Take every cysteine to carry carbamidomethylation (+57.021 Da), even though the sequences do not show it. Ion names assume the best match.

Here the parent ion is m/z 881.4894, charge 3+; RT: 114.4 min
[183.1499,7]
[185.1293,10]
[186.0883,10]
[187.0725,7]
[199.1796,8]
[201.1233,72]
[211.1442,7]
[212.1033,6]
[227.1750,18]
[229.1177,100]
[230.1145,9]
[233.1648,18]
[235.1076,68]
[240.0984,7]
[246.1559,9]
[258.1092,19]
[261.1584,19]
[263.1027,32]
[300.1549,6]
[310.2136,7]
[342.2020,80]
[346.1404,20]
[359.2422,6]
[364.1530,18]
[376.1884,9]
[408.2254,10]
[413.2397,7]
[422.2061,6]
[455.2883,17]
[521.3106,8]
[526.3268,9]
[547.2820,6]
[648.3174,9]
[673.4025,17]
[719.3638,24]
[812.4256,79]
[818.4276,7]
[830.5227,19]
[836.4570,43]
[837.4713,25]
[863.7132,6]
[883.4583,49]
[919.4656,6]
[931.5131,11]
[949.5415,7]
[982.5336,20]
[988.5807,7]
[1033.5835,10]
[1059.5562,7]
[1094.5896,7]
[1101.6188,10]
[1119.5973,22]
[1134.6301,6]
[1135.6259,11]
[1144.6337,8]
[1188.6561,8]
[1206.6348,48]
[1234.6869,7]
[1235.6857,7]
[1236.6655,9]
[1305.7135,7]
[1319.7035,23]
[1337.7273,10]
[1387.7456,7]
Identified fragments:
229.1177,b2
342.2020,b3
812.4256,y8
201.1233,a2
883.4583,y9
1206.6348,y12
1319.7035,y13
1119.5973,y11
982.5336,y10
258.1092,internal EQ
227.1750,internal LL
455.2883,b4
185.1293,internal LA
526.3268,b5
230.1145,internal AGT
199.1796,internal LL-CO
240.0984,internal EQ-H2O
1094.5896,y22 2+
187.0725,internal GE
1234.6869,b25 2+
547.2820,y5
212.1033,internal AGT-H2O
Best match: DLLLAAGEQSVLLISHVAPPAGTVDR
ID confidence: 90%
Modified residues: none | Formula: C117H196N32O37 | Theoretical neutral mass: 2641.4439 Da | Share of listed intensity explained: 53% | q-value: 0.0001 | Measured neutral mass: 2641.446 Da

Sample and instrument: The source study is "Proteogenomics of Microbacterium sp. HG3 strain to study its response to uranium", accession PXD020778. The analysed material came from Microbacterium sp. Conditions of this sample: strain: HG3. Proteins were digested with trypsin. Mass spectrometer: Q Exactive HF.